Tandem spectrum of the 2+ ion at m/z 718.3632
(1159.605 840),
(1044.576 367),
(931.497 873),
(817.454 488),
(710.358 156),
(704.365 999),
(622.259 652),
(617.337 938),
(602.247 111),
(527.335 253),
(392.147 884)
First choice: FEDLNLSPELMK, probability 0.99
PTMs: none
Chemical formula: C64H102N14O21S
Error: +3.7 ppm
Explained intensity: 84%
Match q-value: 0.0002
Observed mass: 1434.712 Da
Interpreted peaks:
* 617.337 = y5
* 704.365 = y6 +S
* 817.454 = y7 +L
* 931.497 = y8 +N
* 1044.576 = y9 +L
* 1159.605 = y10 +D
* 392.147 = b3 +FED
* 602.247 = b5-NH3

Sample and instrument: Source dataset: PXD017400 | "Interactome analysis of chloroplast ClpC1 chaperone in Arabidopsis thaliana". Sample organism: Arabidopsis thaliana. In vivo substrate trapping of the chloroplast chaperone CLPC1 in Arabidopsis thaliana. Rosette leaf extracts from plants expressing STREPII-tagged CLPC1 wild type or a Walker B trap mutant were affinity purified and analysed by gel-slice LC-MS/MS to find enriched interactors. Sample details: material: rosette leaf, StrepTactin affinity eluate. Enzyme used for proteolysis: trypsin. The spectra were recorded on Q Exactive.